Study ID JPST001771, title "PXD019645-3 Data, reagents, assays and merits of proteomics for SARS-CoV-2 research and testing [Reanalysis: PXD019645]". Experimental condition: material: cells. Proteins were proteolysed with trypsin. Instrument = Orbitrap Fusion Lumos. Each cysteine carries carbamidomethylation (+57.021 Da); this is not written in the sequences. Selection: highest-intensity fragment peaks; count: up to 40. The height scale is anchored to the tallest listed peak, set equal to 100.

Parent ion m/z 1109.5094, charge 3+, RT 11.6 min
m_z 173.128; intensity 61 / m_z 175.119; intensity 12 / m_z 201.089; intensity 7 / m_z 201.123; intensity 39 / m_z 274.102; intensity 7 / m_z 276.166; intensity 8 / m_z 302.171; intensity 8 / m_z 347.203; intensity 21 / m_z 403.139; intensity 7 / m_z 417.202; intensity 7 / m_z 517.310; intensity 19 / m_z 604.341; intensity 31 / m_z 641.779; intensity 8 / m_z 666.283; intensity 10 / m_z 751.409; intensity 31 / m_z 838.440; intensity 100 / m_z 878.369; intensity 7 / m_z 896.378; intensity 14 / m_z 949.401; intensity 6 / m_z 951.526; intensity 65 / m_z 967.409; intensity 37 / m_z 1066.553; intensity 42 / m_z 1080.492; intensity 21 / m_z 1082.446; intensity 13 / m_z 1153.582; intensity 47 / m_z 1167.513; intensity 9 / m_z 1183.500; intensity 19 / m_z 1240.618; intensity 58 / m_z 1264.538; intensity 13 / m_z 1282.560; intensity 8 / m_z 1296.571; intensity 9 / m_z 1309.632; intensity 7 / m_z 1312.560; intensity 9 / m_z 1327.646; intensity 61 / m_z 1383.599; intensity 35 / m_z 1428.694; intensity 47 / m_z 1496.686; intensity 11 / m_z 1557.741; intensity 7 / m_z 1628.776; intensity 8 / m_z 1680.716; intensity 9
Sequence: SLTDPSQESHTEAISDAETSSSDISFSGIATR, probability 0.99
Precursor mass error: -0.2 ppm | Intensity explained: 82% | Backbone bonds with an ion: 22 of 31 | Measured neutral mass: 3325.506 Da | Order not fixed by the main ion series: P5-E12, S15-D16, G28-I29
Assignments: 175.119 = y1 | 276.166 = y2 | 347.203 = y3 | 517.310 = y5 | 604.341 = y6 | 751.409 = y7 | 838.440 = y8 | 951.526 = y9 | 1066.553 = y10 | 1153.582 = y11 | 1240.618 = y12 | 1327.646 = y13 | 1428.694 = y14 | 1557.741 = y15 | 1628.776 = y16 | 1080.492 = y31^3+ | 201.123 = b2 | 302.171 = b3 | 417.202 = b4 | 1312.560 = b12 | 1383.599 = b13 | 1496.686 = b14 | 1309.632 = y13-H2O | 173.128 = a2 | 274.102 = internal SDA | 666.283 = internal PSQESH